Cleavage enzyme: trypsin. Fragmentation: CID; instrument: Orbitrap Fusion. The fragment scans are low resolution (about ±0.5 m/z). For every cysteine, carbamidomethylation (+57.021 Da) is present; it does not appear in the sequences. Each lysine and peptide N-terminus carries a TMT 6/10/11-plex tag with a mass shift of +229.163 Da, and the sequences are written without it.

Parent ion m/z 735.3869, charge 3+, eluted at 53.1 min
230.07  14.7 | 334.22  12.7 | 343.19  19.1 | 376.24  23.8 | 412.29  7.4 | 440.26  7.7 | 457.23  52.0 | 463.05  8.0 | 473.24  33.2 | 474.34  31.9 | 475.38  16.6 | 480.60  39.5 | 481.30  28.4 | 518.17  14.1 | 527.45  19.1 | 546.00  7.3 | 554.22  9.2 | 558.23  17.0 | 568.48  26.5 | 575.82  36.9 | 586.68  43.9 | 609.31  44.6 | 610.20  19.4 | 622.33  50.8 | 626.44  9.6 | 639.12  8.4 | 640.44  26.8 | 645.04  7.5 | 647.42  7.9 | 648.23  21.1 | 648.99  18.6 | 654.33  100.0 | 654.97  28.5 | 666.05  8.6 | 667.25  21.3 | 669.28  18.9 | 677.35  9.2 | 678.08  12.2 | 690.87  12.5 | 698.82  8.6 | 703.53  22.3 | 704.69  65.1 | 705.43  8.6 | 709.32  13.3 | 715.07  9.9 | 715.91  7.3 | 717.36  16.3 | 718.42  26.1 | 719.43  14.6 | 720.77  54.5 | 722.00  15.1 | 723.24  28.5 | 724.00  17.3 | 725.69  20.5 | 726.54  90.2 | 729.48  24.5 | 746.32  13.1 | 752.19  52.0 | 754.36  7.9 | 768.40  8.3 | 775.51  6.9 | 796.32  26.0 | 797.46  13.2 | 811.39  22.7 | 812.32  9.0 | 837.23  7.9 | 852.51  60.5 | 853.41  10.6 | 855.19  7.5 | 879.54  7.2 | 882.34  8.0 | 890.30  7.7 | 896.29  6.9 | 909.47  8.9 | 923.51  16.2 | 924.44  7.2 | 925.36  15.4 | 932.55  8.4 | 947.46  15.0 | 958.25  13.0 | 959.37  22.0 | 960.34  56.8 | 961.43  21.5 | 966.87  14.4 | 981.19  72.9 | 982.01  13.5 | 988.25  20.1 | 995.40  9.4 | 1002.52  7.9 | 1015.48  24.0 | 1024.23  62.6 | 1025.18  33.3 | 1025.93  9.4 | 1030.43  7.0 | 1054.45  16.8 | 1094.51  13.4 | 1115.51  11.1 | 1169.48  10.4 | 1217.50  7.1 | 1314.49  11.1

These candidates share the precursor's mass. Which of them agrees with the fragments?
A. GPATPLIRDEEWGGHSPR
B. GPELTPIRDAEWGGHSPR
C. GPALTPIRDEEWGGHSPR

(C)
Matched b and y ions by option: 19 for A, 14 for B and 21 for C.

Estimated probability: 0.99
Labelled peaks: 796.32 [y7], 925.36 [y8], 1054.45 [y9], 1169.48 [y10], 480.60 [y12^3], 768.40 [y13^2], 959.37 [y17^2], 568.48 [b4], 669.28 [b5], 879.54 [b7], 440.26 [b7^2], 575.82 [b9^2], 704.69 [b11^2], 855.19 [b14^2], 923.51 [b15^2], 966.87 [b16^2], 1015.48 [b17^2], 729.48 [p-H2O^3], 797.46 [y7 13C]